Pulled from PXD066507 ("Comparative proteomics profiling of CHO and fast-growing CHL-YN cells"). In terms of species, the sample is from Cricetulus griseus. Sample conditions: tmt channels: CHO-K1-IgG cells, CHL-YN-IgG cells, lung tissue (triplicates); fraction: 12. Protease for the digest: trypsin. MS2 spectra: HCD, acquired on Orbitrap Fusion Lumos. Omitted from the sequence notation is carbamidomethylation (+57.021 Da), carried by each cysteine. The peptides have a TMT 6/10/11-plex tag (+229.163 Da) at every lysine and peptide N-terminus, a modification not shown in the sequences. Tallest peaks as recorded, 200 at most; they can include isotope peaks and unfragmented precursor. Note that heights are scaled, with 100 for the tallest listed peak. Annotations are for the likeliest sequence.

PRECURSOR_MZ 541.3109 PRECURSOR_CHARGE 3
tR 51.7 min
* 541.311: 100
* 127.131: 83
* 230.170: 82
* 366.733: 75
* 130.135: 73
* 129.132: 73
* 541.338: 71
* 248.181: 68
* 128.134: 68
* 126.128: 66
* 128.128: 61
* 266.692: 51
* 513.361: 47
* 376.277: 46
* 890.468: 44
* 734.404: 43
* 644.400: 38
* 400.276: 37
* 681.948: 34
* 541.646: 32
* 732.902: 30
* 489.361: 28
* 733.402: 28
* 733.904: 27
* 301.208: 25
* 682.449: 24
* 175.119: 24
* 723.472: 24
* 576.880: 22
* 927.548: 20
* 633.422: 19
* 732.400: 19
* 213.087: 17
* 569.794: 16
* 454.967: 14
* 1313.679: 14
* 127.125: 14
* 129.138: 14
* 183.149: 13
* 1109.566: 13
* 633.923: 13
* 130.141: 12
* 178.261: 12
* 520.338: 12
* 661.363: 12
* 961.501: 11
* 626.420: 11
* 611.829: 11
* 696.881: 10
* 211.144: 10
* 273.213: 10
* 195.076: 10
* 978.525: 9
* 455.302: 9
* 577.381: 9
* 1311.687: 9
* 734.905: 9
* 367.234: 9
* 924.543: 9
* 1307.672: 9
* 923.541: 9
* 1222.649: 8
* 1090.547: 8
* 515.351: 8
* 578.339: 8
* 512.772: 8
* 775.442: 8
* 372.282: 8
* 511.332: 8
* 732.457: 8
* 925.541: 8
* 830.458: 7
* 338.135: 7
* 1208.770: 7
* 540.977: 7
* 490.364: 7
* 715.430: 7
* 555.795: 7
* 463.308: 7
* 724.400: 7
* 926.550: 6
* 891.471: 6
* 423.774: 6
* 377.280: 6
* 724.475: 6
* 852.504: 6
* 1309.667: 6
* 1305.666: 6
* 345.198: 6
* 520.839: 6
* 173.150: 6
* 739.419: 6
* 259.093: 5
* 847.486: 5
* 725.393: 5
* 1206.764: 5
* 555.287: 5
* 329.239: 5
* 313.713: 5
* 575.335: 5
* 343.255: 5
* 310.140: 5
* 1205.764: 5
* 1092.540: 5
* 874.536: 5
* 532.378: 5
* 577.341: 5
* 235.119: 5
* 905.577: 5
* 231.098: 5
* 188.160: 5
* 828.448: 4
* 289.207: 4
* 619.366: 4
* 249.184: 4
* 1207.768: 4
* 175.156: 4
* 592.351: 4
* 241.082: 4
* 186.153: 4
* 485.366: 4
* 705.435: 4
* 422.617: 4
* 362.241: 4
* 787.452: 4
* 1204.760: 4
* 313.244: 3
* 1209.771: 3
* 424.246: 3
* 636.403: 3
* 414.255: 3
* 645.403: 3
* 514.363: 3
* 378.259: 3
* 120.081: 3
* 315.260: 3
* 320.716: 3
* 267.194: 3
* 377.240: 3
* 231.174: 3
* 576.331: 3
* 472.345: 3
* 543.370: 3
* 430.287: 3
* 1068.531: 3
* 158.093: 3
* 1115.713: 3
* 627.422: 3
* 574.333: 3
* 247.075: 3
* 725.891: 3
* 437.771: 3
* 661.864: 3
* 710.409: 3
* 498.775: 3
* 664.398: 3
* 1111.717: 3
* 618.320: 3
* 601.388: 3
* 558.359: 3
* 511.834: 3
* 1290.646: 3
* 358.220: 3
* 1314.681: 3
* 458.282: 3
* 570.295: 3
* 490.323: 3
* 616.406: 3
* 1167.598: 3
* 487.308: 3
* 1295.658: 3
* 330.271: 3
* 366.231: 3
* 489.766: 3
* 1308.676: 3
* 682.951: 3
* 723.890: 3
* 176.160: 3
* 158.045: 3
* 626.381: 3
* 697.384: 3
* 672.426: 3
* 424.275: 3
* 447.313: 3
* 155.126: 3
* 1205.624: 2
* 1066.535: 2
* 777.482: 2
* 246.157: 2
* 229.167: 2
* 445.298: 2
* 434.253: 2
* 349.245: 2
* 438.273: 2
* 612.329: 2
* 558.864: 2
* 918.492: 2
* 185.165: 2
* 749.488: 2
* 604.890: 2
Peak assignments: 541.311 parent^3+ | 127.131 tag reporter | 230.170 intact tag | 366.733 y4^2+ | 130.135 tag reporter | 129.132 tag reporter | 128.134 tag reporter | 126.128 tag reporter | 128.128 tag reporter | 266.692 y2^2+ | 513.361 b3 | 890.468 b6 | 644.400 b4 | 400.276 b2 | 541.646 parent^3+ 13C | 301.208 b1 | 175.119 y1 | 127.125 tag reporter | 129.138 tag reporter | 1109.566 y7 | 130.141 tag reporter | 661.363 y9^2+ | 961.501 b7 | 611.829 y8^2+ | 273.213 a1 | 978.525 y6 | 367.234 y4^2+ 13C | 1222.649 y8 | 1090.547 b8 | 515.351 y2-NH3 | 775.442 b5 | 372.282 a2 | 732.457 y4 | 830.458 y5-NH3 | 715.430 y4-NH3 | 724.400 b9^2+ | 891.471 b6 13C | 847.486 y5 | 555.287 y7^2+ | 1092.540 y7-NH3 | 532.378 y2 | 485.366 a3 | 424.246 y5^2+ | 645.403 b4 13C | 514.363 y2-H2O | 267.194 y2^2+ 13C | 231.174 intact tag 13C | 158.093 y1-NH3 | 661.864 y9^2+ 13C | 358.220 y4-NH3^2+ | 616.406 a4 | 489.766 y6^2+ | 1205.624 y8-NH3 | 612.329 y8^2+ 13C
Peptide candidates:
- AVLMMDAEKR (0.99)
Mods: only the fixed ones
Elemental formula: C64[13C]8H126N16[15N]2O19S2
Monoisotopic mass: 1620.9097 Da
Explained intensity: 51%
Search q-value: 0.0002
Order not fixed by the main ion series: none